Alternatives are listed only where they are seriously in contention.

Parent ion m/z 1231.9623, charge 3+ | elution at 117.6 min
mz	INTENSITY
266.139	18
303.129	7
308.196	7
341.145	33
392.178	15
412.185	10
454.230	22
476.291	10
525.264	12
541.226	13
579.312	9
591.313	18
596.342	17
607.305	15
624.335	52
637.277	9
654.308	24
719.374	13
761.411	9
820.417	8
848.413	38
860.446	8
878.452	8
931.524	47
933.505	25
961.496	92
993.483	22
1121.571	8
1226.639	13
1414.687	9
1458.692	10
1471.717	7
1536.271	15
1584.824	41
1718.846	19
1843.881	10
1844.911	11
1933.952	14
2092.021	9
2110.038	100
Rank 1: VAPDQLPPLPANEELPPAPIDSSIDKW[Trp->Kynurenin]FFISGASA
How sure: 35%
Other possibilities: none
Precursor neutral mass: 3692.865 Da
Peaks accounted for:
392.178 → y5+
1844.911 → y17+
2110.038 → y20+ +PPA
624.335 → b6+
931.524 → b9+ +PPL
1584.824 → b15+
1414.687 → y13-H2O+
2092.021 → y20-H2O+
607.305 → b6-NH3+
596.342 → a6+
303.129 → internal SGAS
308.196 → internal LPP
341.145 → internal PDQ
412.185 → internal APDQ
454.230 → internal PDQL
541.226 → internal PANEE
591.313 → internal PPAPID
654.308 → internal PANEEL

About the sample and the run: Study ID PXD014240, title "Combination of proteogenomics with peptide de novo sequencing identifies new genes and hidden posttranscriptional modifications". Organism(s): Sordaria macrospora. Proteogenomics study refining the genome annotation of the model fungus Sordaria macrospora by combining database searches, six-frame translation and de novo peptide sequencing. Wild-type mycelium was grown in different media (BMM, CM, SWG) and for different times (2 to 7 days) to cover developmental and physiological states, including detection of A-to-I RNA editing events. Conditions of this sample: strain: R19027 (wild type); genotype: wild type; genome: PRJNA391581; material: mycelium; time: 7 days; medium: BMM liquid medium; method: trypsin digestion, pH 8. The digestion used trypsin.